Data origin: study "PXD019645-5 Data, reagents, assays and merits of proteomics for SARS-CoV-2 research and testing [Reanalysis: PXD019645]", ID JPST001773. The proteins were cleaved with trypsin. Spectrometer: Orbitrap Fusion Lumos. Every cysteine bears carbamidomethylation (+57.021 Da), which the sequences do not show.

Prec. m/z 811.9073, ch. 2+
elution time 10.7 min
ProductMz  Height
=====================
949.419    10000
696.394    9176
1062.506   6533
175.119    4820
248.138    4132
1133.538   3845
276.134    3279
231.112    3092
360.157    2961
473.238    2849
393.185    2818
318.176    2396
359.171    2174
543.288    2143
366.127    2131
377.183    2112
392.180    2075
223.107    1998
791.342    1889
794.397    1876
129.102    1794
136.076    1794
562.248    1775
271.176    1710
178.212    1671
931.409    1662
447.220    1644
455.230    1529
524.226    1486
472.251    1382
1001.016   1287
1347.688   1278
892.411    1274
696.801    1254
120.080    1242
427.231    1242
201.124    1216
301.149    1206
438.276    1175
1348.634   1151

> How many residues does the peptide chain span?
A total of 15 residues.

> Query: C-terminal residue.
Lysine, written K.

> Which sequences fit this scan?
{"QFTLALGTTQDENGK": "99%"}

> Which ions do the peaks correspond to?
120.080 imm(F)
129.102 y_1-18
248.138 a_2
276.134 b_2
301.149 y_3-17
318.176 y_3
359.171 b_3-18
360.157 b_3-17
377.183 b_3
447.220 y_4
472.251 b_4-18
473.238 b_4-17
543.288 b_5-18
562.248 y_5
791.342 y_7
892.411 y_8
931.409 y_9-18
949.419 y_9
1062.506 y_10
1133.538 y_11
1347.688 y_13

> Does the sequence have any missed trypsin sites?
No.

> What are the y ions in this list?
y3, y4, y5, y7, y8, y9, y10, y11 and y13.

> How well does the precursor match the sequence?
With a calculated m/z of 811.9047, the error comes to +3.3 ppm.

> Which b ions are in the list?
b2 and b3.